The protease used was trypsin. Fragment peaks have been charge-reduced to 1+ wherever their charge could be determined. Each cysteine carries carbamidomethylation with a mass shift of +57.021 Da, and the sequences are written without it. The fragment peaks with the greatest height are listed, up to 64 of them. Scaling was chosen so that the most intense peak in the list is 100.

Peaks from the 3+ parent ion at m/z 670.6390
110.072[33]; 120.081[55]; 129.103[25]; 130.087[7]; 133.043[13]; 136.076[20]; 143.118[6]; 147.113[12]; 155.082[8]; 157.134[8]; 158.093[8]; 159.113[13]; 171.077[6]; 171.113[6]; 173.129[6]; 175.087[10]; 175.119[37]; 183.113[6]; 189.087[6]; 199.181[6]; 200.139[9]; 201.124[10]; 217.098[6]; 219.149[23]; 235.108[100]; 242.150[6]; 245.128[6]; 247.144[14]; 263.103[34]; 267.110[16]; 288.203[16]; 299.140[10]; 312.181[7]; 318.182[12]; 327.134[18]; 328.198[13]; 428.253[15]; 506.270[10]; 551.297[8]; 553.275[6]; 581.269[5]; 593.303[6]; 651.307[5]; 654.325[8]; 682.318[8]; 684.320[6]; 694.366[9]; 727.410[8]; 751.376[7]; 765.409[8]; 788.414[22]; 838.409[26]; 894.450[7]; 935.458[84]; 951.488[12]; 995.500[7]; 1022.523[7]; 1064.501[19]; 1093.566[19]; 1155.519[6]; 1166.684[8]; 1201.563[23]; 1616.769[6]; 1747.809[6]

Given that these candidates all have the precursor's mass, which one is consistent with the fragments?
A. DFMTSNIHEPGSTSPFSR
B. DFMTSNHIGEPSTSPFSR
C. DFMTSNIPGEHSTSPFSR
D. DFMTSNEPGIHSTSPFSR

DFMTSNIHEPGSTSPFSR (A). Matched b and y ions per candidate: 10 for A, 7 for B, 7 for C and 6 for D.

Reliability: 0.98
Assigned peaks:
110.072 → H immonium
120.081 → F immonium
155.082 → int(PG)
158.093 → y1-NH3
171.077 → int(TS-H2O)
175.119 → y1
189.087 → int(TS)
235.108 → a2
245.128 → int(PF)
263.103 → b2
267.110 → int(HE)
506.270 → y4
593.303 → y5
838.409 → y8
935.458 → y9
1064.501 → y10
1201.563 → y11
1616.769 → y15
1747.809 → y16